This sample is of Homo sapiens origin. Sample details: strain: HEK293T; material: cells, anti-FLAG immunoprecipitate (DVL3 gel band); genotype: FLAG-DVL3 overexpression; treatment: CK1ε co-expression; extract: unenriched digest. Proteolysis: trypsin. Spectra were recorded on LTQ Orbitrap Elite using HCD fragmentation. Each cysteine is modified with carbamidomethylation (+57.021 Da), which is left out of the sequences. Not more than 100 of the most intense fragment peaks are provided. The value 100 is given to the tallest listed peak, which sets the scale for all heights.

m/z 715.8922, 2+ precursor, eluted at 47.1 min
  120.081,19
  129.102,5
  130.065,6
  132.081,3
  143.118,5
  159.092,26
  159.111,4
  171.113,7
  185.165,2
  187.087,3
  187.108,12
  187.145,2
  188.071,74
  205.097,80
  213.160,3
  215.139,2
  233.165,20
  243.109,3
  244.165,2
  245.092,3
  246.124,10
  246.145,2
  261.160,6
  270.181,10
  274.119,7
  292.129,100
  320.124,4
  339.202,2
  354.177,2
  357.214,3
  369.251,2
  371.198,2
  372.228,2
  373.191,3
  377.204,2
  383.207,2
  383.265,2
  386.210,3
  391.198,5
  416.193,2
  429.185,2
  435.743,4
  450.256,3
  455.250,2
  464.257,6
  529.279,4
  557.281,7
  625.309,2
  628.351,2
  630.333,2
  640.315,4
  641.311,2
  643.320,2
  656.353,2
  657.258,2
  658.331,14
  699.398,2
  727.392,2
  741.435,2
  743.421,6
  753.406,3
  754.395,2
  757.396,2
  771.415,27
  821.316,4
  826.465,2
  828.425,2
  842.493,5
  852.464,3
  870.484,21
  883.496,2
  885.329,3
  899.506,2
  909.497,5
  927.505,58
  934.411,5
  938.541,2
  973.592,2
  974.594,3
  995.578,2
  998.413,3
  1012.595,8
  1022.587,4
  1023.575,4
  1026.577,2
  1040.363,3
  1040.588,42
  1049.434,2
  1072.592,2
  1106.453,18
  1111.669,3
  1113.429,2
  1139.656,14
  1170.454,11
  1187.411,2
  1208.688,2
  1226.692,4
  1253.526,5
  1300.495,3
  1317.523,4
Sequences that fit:
1. KNGAWTLVGIVSW, 99%
Monoisotopic mass: 1429.7718 Da
Share of listed intensity explained: 67%
Cleavages seen: 8 of 12
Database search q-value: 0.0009
Observed mass: 1429.770 Da
Assignments:
m/z 143.12: int. GI-CO
m/z 159.09: immonium W
m/z 159.11: int. VS-CO
m/z 171.11: int. GI
m/z 185.17: int. LV-CO
m/z 187.09: y1-H2O
m/z 187.11: int. VS
m/z 187.15: int. TL-CO
m/z 205.10: y1
m/z 213.16: int. LV
m/z 215.14: int. TL
m/z 243.11: int. NGA
m/z 270.18: int. LVG
m/z 274.12: y2-H2O
m/z 292.13: y2
m/z 354.18: b4-NH3
m/z 357.21: int. GIVS
m/z 369.25: int. VGIV
m/z 373.19: y3-H2O
m/z 377.20: b7-H2O²⁺
m/z 383.27: int. LVGI
m/z 386.21: b7²⁺
m/z 391.20: y3
m/z 416.19: int. GAWT
m/z 429.19: int. NGAW
m/z 435.74: b8²⁺
m/z 455.25: b9-H2O²⁺
m/z 464.26: b9²⁺
m/z 557.28: b5
m/z 630.33: a6
m/z 640.32: b6-H2O
m/z 641.31: b6-NH3
m/z 658.33: b6
m/z 743.42: a7
m/z 753.41: b7-H2O
m/z 754.40: b7-NH3
m/z 771.42: b7
m/z 842.49: a8
m/z 852.46: b8-H2O
m/z 870.48: b8
m/z 899.51: a9
m/z 909.50: b9-H2O
m/z 927.51: b9
m/z 1012.60: a10
m/z 1022.59: b10-H2O
m/z 1040.59: b10
m/z 1111.67: a11
m/z 1139.66: b11
m/z 1208.69: b12-H2O
m/z 1226.69: b12